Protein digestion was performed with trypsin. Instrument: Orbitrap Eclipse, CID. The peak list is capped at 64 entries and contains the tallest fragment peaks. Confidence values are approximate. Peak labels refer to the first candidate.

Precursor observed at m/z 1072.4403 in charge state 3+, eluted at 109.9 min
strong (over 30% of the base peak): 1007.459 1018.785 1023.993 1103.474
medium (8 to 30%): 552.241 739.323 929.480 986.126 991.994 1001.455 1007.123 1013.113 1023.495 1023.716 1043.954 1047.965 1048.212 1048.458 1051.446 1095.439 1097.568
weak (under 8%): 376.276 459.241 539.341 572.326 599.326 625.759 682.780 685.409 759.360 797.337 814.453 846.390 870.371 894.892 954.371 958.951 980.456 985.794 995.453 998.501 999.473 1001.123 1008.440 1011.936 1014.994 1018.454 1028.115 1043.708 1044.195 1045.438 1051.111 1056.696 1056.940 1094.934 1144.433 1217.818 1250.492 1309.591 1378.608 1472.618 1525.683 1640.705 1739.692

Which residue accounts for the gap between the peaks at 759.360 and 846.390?
A residue mass of 87.032, that of serine (S), matches the observed gap of 87.030.

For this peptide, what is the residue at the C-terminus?
Arginine, R.

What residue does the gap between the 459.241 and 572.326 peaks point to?
A residue mass of 113.084, that of leucine or isoleucine (L/I), matches the observed gap of 113.085.

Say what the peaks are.
599.326: y5, 759.360: y6 +C(cam), 846.390: y7 +S, 1103.474: y9 +PC(cam), 552.241: y9 2+, 625.759: y10 2+ +M(ox), 682.780: y11 2+ +N, 739.323: y12 2+ +L, 870.371: y14 2+ +FD, 459.241: b2 +(tmt)-ND, 572.326: b3 +L, 685.409: b4 +L, 814.453: b5 +E, 929.480: b6 +D, 1309.591: b9 +S(ph)VN, 1094.934: y18-H3PO4 2+, 998.501: b7-H3PO4, 1097.568: b8-H3PO4, 1378.608: b10-H3PO4, 1525.683: b11-H3PO4, 1640.705: b12-H3PO4, 1051.111: prec-CH4SO 3+, 1095.439: y18-H3PO4 2+ isotope

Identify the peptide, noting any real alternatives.
(tmt)-NDLLEDS(ph)VNS(ph)FDLNM(ox)PC(cam)SC(cam)SSHLR [99%]